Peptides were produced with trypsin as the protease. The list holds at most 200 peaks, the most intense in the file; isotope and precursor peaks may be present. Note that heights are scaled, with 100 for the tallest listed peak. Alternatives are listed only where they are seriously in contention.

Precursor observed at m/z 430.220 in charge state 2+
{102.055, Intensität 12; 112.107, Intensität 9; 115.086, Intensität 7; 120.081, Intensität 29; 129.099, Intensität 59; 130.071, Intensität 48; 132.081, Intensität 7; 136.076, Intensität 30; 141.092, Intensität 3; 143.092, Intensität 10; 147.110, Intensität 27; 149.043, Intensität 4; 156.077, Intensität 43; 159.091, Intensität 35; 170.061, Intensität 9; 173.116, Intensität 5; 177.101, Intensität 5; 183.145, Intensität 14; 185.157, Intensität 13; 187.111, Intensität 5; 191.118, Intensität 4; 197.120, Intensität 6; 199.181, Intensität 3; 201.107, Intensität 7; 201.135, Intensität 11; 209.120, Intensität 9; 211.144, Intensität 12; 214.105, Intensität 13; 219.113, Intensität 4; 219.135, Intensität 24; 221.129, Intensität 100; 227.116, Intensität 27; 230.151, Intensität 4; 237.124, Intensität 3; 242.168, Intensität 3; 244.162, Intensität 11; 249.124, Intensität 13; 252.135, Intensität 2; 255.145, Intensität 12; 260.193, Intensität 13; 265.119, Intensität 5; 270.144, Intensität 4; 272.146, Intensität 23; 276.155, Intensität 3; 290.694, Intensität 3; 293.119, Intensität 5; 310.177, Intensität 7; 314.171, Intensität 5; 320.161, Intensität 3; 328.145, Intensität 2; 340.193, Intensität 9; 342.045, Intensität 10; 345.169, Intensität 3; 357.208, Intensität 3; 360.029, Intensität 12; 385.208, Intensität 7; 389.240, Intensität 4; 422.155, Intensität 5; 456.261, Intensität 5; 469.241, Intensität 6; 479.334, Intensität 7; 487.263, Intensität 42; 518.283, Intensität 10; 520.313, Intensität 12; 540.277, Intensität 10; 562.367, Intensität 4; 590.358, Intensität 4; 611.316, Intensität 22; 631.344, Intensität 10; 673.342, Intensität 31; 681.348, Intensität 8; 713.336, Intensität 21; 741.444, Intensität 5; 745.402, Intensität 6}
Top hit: TFAAEIAH
Posterior probability: 0.99
Modifications: none
Calculated monoisotopic mass: 858.4236 Da
Bond coverage: 5 of 7
Specificity: one end was not made by the enzyme
Order taken from the database: T1-F2, E5-I6
Peak annotations:
ion	m/z
y(1)	156.077
y(2)	227.116
y(4)	469.241
y(5)	540.277
y(6)	611.316
b(2)	249.124
b(3)	320.161
a(2)	221.129
int. AEI	314.171
int. AAEI	385.208
E immonium	102.055
F immonium	120.081